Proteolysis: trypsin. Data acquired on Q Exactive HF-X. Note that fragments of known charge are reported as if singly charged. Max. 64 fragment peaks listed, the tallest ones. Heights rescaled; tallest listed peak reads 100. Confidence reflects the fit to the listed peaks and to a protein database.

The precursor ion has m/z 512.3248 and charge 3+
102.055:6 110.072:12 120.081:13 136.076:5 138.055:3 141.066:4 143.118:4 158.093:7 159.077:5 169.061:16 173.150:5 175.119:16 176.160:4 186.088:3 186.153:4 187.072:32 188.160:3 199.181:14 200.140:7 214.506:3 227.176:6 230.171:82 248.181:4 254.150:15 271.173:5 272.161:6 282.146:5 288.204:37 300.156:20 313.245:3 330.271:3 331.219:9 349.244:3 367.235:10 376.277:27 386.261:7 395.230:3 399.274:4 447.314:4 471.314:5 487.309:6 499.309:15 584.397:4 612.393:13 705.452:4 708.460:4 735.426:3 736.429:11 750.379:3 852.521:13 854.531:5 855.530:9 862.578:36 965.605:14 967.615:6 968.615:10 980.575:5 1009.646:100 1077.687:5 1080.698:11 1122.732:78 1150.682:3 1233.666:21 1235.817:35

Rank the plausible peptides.
EGIILFK(tmt)EK(tmt) - firm, 99%

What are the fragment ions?
a1 at 102.055 | F immonium at 120.081 | a2 at 159.077 | b2-H2O at 169.061 | b2 at 187.072 | internal-II-CO at 199.181 | internal-II at 227.176 | cleaved tag at 230.171 | a3 at 272.161 | b3-H2O at 282.146 | b3 at 300.156 | y1 at 376.277 | b4-H2O at 395.230 | y2-H2O at 487.309 | y3 at 862.578 | y4 at 1009.646 | y5 at 1122.732 | y6 at 1235.817

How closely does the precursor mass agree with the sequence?
Error -0.7 ppm vs. calculated m/z 512.3251.

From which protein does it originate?
Lupus La protein (SSB, P05455), residues 270 to 278.

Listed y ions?
y1, y3, y4, y5 and y6.

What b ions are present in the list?
b2 and b3.